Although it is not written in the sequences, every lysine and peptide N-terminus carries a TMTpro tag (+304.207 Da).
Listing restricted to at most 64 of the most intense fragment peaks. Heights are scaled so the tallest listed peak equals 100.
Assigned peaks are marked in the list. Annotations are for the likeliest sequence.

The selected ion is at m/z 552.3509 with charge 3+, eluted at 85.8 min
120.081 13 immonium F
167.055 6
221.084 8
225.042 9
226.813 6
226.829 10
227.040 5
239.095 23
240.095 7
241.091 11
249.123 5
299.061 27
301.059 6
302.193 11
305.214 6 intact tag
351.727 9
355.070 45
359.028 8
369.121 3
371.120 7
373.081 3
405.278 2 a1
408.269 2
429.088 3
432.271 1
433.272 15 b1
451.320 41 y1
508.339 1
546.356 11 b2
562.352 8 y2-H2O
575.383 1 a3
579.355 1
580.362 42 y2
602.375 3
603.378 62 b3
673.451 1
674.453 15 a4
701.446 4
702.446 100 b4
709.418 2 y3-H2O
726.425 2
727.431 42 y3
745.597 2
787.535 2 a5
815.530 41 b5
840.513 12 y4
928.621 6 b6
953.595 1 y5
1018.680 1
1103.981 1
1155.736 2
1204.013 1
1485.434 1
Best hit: QLGVILFEK
Probability correct: 99%
Mods: only the fixed ones; Formula: C66[13C]14H133N13[15N]4O19; Monoisotopic mass: 1654.0315 Da; Precursor mass error: -0.4 ppm; Explained intensity: 64%; Cleavages seen: 8 of 8; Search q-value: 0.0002; Protein: DNA polymerase I (polA, Q6MPP6)

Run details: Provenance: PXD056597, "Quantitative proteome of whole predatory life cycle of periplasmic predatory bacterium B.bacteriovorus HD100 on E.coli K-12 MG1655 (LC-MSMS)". Source species: Bdellovibrio bacteriovorus HD100. The sample: strain: HD100 and K-12 MG1655; material: cell pellet; genotype: wild type; medium: Ca/HEPES buffer. Protein digestion was performed with trypsin. The instrument was Orbitrap Fusion Lumos.